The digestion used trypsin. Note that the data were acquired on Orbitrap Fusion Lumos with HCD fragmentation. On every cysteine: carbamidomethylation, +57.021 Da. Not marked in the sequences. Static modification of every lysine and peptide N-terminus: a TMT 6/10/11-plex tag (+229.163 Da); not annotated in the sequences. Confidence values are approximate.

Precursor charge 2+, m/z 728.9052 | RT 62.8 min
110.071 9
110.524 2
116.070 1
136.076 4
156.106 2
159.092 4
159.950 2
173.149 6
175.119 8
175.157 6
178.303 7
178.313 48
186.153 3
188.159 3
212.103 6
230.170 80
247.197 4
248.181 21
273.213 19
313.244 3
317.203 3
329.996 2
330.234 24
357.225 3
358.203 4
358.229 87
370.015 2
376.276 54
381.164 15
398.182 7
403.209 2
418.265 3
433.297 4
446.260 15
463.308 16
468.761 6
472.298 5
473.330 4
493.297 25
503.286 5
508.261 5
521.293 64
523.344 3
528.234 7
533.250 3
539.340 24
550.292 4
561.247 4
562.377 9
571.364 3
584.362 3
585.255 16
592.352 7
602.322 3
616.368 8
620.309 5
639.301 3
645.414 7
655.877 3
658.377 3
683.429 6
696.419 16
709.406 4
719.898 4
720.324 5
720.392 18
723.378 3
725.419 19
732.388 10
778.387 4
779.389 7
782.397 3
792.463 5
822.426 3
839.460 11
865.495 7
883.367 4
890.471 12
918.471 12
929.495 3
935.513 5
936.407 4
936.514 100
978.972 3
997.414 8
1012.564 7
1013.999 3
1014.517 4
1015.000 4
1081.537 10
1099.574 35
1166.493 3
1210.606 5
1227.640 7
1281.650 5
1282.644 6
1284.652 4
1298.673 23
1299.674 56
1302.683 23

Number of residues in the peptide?
Residues: 7.

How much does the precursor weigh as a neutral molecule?
Taking the proton mass 1.00728 off the m/z and then multiplying by 2 gives 1455.796 Da.

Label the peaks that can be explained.
376.28 (y1 +K) | 539.34 (y2 +Y) | 725.42 (y3 +W) | 839.46 (y4 +N) | 936.51 (y5 +P) | 468.76 (y5++) | 1099.57 (y6 +Y) | 550.29 (y6++) | 358.23 (b1 +Q) | 521.29 (b2 +Y) | 732.39 (b4 +PN) | 918.47 (b5 +W) | 1081.54 (b6 +Y) | 503.29 (b2-H2O) | 330.23 (a1) | 493.30 (a2) | 890.47 (a5) | 719.90 (parent-H2O++) | 720.39 (parent-NH3++) | 212.10 (int(PN)) | 398.18 (int(PNW)) | 561.25 (int(YPNW)) | 136.08 (imm Y) | 159.09 (imm W) | 230.17 (tag ion)

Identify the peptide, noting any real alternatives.
QYPNWYK (prob. 0.99)

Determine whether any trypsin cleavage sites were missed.
No.